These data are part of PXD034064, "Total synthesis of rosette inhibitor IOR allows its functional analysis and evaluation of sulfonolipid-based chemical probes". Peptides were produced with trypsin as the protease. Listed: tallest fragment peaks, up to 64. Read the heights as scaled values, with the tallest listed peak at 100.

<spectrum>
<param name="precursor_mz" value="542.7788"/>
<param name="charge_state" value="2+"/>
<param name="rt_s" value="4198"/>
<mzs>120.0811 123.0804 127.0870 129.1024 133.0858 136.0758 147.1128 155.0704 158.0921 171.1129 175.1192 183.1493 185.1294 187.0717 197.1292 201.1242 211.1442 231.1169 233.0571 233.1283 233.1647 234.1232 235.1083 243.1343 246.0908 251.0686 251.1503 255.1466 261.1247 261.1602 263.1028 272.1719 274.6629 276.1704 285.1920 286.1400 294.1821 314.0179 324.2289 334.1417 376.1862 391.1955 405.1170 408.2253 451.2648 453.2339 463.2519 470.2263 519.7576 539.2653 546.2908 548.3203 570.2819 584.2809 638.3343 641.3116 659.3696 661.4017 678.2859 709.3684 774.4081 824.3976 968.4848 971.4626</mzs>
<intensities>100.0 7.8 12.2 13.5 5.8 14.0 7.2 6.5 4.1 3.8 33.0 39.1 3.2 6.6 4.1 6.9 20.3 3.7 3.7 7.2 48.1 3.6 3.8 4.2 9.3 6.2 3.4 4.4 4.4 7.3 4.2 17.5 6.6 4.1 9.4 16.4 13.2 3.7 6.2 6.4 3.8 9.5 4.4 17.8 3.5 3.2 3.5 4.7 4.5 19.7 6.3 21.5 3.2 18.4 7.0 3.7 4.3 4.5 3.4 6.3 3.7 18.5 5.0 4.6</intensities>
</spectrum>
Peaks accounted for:
147.1128,y1
294.1821,y2
408.2253,y3
539.2653,y4
638.3343,y5
709.3684,y6
824.3976,y7
971.4626,y8
261.1602,b2
376.1862,b3
546.2908,b5
129.1024,y1-H2O
276.1704,y2-H2O
391.1955,y3-NH3
233.1647,a2
171.1129,int(AV)
187.0717,int(DA)
231.1169,int(VM)
235.1083,int(FD-CO)
246.0908,int(MN)
263.1028,int(FD)
286.1400,int(DAV)
334.1417,int(FDA)
120.0811,imm(F)
Proposed peptide: LFDAVMNFK, firm
PTMs: none
Formula: C51H77N11O13S
Error: +0.7 ppm
Matched intensity: 51%
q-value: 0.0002
Protein match: Elongation factor 2 (PTSG_10759, F2UQA6)
Precursor neutral mass: 1083.543 Da